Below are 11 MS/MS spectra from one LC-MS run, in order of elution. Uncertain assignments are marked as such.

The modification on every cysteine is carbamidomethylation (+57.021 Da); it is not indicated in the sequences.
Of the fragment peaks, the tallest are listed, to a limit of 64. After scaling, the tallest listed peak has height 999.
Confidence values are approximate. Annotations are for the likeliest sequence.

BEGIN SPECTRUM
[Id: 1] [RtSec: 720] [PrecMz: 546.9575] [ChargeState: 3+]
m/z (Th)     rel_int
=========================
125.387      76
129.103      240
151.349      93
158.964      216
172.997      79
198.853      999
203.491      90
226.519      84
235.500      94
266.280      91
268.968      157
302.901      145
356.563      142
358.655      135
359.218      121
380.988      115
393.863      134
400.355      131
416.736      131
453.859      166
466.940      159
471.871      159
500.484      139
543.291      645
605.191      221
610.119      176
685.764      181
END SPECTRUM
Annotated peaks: no assignments
Call: unidentified

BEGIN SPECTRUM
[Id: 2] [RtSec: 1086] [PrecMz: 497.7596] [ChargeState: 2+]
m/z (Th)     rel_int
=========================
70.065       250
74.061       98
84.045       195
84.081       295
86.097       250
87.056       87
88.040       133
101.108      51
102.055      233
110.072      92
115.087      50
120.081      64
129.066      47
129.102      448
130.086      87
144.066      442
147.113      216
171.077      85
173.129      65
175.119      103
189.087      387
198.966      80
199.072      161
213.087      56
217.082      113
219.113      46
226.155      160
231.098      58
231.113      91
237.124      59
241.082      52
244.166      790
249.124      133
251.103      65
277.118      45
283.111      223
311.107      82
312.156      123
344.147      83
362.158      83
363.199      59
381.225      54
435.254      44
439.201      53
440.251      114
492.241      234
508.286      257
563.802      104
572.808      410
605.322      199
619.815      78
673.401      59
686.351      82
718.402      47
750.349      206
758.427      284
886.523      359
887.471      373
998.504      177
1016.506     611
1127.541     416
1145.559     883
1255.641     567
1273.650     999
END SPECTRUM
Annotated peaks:
147.113  y1 +K
244.166  y2 +P
381.225  y3 +H
605.322  y5 +SH
718.402  y6 +L
277.118  b2 +EF
129.102  y1-H2O
130.086  y1-NH3
226.155  y2-H2O
102.055  a1
249.124  a2
70.065  imm P
84.045  imm E-H2O
84.081  imm K-NH3
86.097  imm L/I
101.108  imm K
110.072  imm H
120.081  imm F
Call: EFLSHHPK, 99%

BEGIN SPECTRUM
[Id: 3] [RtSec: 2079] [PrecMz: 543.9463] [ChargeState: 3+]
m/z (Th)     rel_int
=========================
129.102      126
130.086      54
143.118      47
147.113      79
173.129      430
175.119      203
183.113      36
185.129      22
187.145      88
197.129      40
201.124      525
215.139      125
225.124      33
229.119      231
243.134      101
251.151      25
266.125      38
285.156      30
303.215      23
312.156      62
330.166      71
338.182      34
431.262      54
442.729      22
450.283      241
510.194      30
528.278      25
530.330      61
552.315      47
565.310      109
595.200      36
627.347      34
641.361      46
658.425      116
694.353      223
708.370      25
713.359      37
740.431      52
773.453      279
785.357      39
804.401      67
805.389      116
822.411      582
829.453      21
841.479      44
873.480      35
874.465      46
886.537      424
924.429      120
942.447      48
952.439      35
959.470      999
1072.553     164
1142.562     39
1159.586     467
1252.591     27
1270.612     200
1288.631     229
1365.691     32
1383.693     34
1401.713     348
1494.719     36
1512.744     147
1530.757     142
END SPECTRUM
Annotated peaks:
175.119  y1 +R
303.215  y2 +K
450.283  y3 +F
565.310  y4 +D
694.353  y5 +E
822.411  y6 +Q
959.470  y7 +H
1072.553  y8 +L
1159.586  y9 +S
1288.631  y10 +E
1401.713  y11 +L
1530.757  y12 +E
229.119  b2 +VE
804.401  y6-H2O
805.389  y6-NH3
942.447  y7-NH3
1142.562  y9-NH3
1270.612  y10-H2O
1383.693  y11-H2O
1512.744  y12-H2O
201.124  a2
215.139  internal EL-CO
225.124  internal EL-H2O
243.134  internal EL
251.151  internal LH
266.125  internal HQ
312.156  internal LES-H2O
330.166  internal LES
338.182  internal SLH
510.194  internal HQED
Call: VELESLHQEDFKR, 99%

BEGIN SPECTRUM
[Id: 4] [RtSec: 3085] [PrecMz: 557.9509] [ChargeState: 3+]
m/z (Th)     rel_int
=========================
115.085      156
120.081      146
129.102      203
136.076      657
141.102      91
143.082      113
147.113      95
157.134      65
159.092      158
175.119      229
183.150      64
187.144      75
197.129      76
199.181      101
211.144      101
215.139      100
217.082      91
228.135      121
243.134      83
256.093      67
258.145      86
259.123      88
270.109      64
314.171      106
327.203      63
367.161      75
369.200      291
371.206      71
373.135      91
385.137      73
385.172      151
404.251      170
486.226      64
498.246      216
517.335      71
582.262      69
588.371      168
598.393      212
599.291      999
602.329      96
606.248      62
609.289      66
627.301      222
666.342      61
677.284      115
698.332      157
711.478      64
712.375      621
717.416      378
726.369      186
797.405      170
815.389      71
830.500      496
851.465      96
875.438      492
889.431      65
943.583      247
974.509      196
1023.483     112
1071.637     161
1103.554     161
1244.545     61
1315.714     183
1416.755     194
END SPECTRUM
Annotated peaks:
175.119  y1 +R
369.200  y3 +GH
498.246  y4 +E
599.291  y5 +T
712.375  y6 +L
875.438  y7 +Y
974.509  y8 +V
1103.554  y9 +E
698.332  b7
797.405  b8 +V
582.262  y5-NH3
141.102  a2
187.144  internal LT-CO
197.129  internal LT-H2O
215.139  internal LT
243.134  internal EL
385.172  internal PGTE
627.301  internal PGTELE
136.076  imm Y
Call: APGTELEVYLTEGHR, 99%

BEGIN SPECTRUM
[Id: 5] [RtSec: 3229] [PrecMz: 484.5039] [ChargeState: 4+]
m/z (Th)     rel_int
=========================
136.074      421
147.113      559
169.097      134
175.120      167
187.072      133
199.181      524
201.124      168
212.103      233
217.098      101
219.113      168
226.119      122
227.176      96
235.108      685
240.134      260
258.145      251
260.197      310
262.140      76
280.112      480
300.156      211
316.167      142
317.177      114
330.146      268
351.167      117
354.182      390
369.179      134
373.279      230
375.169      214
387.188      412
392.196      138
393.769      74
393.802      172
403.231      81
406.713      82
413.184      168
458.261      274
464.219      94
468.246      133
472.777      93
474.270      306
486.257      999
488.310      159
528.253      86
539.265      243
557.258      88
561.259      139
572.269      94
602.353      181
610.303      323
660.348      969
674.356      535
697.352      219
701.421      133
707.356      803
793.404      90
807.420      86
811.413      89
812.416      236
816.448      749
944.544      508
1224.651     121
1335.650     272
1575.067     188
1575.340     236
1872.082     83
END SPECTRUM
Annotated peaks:
147.113  y1 +K
260.197  y2 +L
373.279  y3 +L
488.310  y4 +D
602.353  y5 +N
701.421  y6 +V
816.448  y7 +D
944.544  y8 +K
472.777  y8^2
258.145  b2 +KE
387.188  b3 +E
486.257  b4 +V
697.352  b6 +PN
240.134  b2-H2O
369.179  b3-H2O
468.246  b4-H2O
458.261  a4
375.169  internal PNY
136.074  imm Y
Call: KEEVPNYMKDVNDLLK, 99%
Likely also present: CFWALDR [z=2] - y1 175.120, y3 403.231, y4 474.270, y5 660.348, y6 807.420

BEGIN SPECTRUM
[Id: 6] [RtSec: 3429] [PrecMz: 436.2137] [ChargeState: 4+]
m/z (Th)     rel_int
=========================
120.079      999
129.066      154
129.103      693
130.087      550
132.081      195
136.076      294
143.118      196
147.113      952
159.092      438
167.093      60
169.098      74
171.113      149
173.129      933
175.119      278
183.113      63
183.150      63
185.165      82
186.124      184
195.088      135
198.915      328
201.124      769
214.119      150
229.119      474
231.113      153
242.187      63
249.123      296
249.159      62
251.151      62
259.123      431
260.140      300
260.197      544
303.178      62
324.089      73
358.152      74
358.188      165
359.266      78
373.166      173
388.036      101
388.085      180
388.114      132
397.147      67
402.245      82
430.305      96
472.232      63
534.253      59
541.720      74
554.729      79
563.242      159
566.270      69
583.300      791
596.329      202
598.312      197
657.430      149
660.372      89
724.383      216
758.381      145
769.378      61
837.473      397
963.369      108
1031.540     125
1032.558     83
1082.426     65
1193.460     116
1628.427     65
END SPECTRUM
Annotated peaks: no assignments
Call: no confident match

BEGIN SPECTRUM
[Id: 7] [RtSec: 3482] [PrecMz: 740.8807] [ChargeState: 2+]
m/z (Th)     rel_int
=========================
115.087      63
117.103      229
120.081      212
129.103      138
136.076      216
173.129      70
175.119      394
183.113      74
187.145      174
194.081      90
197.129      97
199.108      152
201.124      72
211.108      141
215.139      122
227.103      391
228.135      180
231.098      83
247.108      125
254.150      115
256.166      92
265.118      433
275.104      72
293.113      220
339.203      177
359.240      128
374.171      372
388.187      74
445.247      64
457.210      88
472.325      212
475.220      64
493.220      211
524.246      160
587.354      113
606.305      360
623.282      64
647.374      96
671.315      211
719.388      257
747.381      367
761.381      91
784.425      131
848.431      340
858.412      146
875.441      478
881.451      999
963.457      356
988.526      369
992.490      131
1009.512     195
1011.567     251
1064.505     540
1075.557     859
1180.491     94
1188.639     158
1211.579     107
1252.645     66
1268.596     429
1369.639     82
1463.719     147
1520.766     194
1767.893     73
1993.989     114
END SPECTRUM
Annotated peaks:
175.119  y1 +R
359.240  y3 +AL
472.325  y4 +I
587.354  y5 +D
747.381  y6 +C
875.441  y7 +Q
988.526  y8 +L
1075.557  y9 +S
1188.639  y10 +L
293.113  b2 +EY
858.412  y7-NH3
275.104  b2-H2O
388.187  b3-H2O
475.220  b4-H2O
265.118  a2
136.076  imm Y
Call: EYLSLQCDIALR, 99%
Likely also present: LTGFTDEILSCAR [z=2] - b2 215.139, y4 493.220, y5 606.305, y6 719.388, y7 848.431, y8 963.457, y9 1064.505, y10 1211.579, y11 1268.596, y12 1369.639

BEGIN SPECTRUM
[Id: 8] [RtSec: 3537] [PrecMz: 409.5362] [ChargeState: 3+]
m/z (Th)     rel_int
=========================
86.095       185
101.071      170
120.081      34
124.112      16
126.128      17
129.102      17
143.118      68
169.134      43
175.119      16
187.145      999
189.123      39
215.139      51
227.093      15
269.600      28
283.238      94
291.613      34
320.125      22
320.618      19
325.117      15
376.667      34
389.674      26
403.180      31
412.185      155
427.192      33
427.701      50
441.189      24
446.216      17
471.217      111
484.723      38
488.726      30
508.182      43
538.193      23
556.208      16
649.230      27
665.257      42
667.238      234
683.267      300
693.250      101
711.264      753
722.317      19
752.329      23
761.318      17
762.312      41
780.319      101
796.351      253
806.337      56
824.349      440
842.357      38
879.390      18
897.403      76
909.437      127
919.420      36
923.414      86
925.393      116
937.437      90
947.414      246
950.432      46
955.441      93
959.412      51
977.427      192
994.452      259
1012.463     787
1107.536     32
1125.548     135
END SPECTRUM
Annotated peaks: no assignments
Call: no reliable match

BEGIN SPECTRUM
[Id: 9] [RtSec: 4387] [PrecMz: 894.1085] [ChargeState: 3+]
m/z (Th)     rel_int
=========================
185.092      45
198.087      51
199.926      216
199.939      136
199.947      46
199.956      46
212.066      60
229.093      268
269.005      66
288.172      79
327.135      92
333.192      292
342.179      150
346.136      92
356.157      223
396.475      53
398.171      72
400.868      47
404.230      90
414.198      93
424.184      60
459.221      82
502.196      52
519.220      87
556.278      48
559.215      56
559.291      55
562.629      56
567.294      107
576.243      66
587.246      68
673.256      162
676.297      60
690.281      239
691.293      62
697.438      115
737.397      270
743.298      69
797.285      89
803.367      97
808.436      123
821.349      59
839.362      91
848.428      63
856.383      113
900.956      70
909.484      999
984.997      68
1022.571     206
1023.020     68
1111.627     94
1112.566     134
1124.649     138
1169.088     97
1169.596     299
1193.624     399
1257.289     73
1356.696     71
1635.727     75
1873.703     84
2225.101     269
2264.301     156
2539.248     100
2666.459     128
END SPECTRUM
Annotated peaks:
333.192  y2 +WK
404.230  y3 +A
567.294  y4 +Y
737.397  y6 +GL
808.436  y7 +A
909.484  y8 +T
1022.571  y9 +I
1193.624  y11 +GN
1356.696  y12 +Y
346.136  b4
459.221  b5 +I
856.383  b8 +YYA
839.362  b8-NH3
356.157  internal PSGN
398.171  internal YYA
519.220  internal PSGNY
576.243  internal PSGNYG
Call: SSGNIYYAIPSGNYGNITAGLYAWK, 99%

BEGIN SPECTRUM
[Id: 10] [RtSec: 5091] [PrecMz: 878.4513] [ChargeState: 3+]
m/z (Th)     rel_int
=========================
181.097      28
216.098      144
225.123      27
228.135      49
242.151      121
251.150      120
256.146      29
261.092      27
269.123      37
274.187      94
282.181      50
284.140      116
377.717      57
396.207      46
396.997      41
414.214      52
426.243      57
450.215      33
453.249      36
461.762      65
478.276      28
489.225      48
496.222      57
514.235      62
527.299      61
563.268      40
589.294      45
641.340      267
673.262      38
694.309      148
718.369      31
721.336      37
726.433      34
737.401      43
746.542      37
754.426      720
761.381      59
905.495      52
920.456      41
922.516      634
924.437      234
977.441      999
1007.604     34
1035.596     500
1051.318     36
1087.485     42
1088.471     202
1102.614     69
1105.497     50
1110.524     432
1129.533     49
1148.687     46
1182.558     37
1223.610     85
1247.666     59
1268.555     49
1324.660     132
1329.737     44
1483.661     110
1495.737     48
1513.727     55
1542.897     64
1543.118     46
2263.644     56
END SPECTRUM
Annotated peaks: no assignments
Call: unassigned
Some peaks fit a peptide that may have been co-isolated: HLYINLPAIISQYQPWMEEASK [z=3] - b2 251.150, b3 414.214, b4 527.299, y5 563.268, b5 641.340, y6 694.309, b6 754.426, b8 922.516, y8 977.441, b9 1035.596, y9 1105.497, b10 1148.687, y10 1268.555, y12 1483.661

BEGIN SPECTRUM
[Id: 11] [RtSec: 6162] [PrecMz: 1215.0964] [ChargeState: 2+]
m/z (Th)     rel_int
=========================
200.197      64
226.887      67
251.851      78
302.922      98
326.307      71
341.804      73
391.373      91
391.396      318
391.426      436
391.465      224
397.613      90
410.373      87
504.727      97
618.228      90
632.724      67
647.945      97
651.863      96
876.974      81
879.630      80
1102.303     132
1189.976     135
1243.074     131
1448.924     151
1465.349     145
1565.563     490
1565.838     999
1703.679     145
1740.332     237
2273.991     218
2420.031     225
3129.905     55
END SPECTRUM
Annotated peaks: no assignments
Call: no peptide assigned

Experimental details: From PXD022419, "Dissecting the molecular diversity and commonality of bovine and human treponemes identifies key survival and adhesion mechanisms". Conditions of this sample: organism: Treponema phagedenis; material: cell pellet. enzyme=trypsin. Tandem mass spectra were obtained on Q Exactive.